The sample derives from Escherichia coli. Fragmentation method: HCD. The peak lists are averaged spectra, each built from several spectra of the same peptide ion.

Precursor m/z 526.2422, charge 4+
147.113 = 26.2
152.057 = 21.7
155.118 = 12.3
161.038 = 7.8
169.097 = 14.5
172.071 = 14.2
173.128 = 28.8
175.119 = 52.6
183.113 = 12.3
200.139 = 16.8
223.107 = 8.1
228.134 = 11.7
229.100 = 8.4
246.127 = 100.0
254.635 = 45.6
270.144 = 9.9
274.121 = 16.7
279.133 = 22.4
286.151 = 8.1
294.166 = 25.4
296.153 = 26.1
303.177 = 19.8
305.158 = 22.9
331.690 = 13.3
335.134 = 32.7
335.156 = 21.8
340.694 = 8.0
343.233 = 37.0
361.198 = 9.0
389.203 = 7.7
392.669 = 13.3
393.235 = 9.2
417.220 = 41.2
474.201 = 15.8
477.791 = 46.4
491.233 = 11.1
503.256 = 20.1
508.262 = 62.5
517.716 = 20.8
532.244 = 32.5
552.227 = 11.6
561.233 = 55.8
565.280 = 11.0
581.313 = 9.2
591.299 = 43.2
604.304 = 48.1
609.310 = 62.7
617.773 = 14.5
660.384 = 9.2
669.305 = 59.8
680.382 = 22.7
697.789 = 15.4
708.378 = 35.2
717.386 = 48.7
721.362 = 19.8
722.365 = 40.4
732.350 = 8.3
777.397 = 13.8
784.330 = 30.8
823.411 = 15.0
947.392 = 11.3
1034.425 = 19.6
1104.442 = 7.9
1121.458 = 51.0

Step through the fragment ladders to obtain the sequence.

For precursor m/z 526.2422 and charge 4+: neutral mass 2100.940 Da.

The y-ion series, read from the C-terminus, with a start of 19.018 (water plus a proton):
y1 175.119: +156.101 = R
y2 303.177: +128.058 = Q
y3 417.220: +114.043 = N
y4 532.244: +115.024 = D
y5 669.305: +137.061 = H
y6 784.330: +115.025 = D
y7 947.392: +163.062 = Y
y8 1034.425: +87.033 = S
y9 1121.458: +87.033 = S
From the end of the y ladder to the whole peptide (MH+): 980.49 = an unread stretch

b series read N-terminus first; origin at a proton (1.007):
b2 294.166: +293.159 = a gap (could be H + R, in either order)
b3 393.235: +99.069 = V
b4 508.262: +115.027 = D
b5 609.310: +101.048 = T
b6 708.378: +99.068 = V

Across the two ladders, b 708.378 to the complement of y 1121.458: 273.12 = a gap (could be S + W, in either order)

Sequence with mass gaps: [293.159 Da]VDTV[273.12 Da]SSYDHDNQR.

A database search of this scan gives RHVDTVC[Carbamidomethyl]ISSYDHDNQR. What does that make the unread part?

293.159 Da is RH, whose residues add up to 293.160.
273.12 Da is C[Carbamidomethyl]I, whose residues add up to 273.115.
Peptide mass: 2100.940 Da (calculated).

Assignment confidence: near certain
Identified fragments: 175.119 y1 | 246.127 int(C[Carbamidomethyl]I-CO) | 254.635 b4 2+ | 274.121 int(C[Carbamidomethyl]I) | 286.151 y2-NH3 | 294.166 b2 | 296.153 b5-H2O 2+ | 303.177 y2 | 305.158 b5 2+ | 335.156 y5 2+ | 392.669 y6 2+ | 393.235 b3 | 417.220 y3 | 474.201 y7 2+ | 508.262 b4 | 517.716 y8 2+ | 532.244 y4 | 552.227 y9-H2O 2+ | 561.233 y9 2+ | 581.313 a5 | 591.299 b5-H2O | 609.310 b5 | 617.773 y10 2+ | 669.305 y5 | 680.382 a6 | 697.789 y11 2+ | 708.378 b6 | 784.330 y6 | 947.392 y7 | 1034.425 y8 | 1121.458 y9